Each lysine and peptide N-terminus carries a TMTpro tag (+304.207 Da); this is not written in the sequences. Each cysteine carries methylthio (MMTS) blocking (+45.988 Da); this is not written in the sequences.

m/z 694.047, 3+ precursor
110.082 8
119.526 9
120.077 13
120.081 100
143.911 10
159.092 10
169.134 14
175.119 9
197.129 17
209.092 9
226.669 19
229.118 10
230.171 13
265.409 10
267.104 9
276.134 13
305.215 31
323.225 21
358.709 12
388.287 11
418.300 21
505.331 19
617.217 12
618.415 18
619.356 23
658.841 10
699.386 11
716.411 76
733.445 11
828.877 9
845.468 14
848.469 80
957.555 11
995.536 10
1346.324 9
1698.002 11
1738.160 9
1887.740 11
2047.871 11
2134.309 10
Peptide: LSLDDFQLQPPVTFR
Probability: 0.99
Modified residues: only the fixed ones | Theoretical neutral mass: 2079.1325 Da | Matched intensity: 66% | Bonds covered: 10 of 14 | Source protein: Nucleoplasmin-3 (NPM3, O75607) | Residues: 109-123
Ions assigned:
110.082 8 ?
119.526 9 ?
120.077 13 ?
120.081 100 imm. F
143.911 10 ?
159.092 10 ?
169.134 14 PV-CO internal
175.119 9 y1
197.129 17 PV internal
209.092 9 ?
226.669 19 ?
229.118 10 LD internal
230.171 13 ?
265.409 10 ?
267.104 9 ?
276.134 13 FQ internal
305.215 31 whole tag
323.225 21 ?
358.709 12 y6(2+)
388.287 11 ?
418.300 21 b1
505.331 19 b2
617.217 12 ?
618.415 18 b3
619.356 23 y5
658.841 10 ?
699.386 11 y6-NH3
716.411 76 y6
733.445 11 b4
828.877 9 ?
845.468 14 ?
848.469 80 b5
957.555 11 y8
995.536 10 b6
1346.324 9 ?
1698.002 11 ?
1738.160 9 ?
1887.740 11 ?
2047.871 11 ?
2134.309 10 ?

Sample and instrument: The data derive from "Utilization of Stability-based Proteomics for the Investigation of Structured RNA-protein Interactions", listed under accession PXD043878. Organism: Homo sapiens. Experimental condition: strain: LNCaP; material: nuclear lysate. Proteins were subjected to digestion with trypsin. Setup: Orbitrap Exploris 480, HCD.